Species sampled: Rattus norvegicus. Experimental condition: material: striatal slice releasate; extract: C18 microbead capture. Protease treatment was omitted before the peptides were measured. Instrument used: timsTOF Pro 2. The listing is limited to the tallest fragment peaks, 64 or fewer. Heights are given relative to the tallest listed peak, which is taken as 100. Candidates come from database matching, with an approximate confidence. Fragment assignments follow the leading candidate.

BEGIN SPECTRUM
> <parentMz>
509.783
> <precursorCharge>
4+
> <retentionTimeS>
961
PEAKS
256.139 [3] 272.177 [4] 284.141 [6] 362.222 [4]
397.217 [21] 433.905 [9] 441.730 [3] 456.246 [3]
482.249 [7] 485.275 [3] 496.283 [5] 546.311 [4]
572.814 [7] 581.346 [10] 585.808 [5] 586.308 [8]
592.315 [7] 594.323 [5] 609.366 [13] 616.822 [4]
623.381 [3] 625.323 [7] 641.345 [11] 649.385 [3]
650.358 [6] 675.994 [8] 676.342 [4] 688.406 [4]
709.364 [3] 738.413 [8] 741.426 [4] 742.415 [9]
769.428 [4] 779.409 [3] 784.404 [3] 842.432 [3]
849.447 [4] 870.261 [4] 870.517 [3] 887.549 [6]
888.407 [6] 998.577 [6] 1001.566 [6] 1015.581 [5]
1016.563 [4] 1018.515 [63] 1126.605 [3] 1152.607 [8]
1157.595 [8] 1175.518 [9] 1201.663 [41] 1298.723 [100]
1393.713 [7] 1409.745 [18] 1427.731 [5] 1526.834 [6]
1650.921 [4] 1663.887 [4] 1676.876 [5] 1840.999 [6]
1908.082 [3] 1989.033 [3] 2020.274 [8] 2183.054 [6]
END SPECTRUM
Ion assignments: y_6 (688.406) | y_8 +AK (887.549) | y_9 +E (1016.563) | y_10^2+ +Q (572.814) | y_11 +G (1201.663) | y_12 +P (1298.723) | y_13 +E (1427.731) | y_14 +V (1526.834) | b_3 +LPW (397.217) | b_5 +IV (609.366) | b_6 +E (738.413) | y_8-NH3 (870.517) | y_9-H2O (998.577) | y_10-H2O (1126.605) | y_11-H2O^2+ (592.315) | y_12-NH3^2+ (641.345) | y_13-H2O (1409.745) | internal PW-CO (256.139) | internal PW (284.141) | internal EAKR (485.275) | internal PWIV (496.283) | internal PWIVE (625.323)
Suggested sequence: LPWIVEPGQEAKRGINTK [very strong, 99%]
Bonds covered: 9 of 17 | Measured neutral mass: 2035.103 Da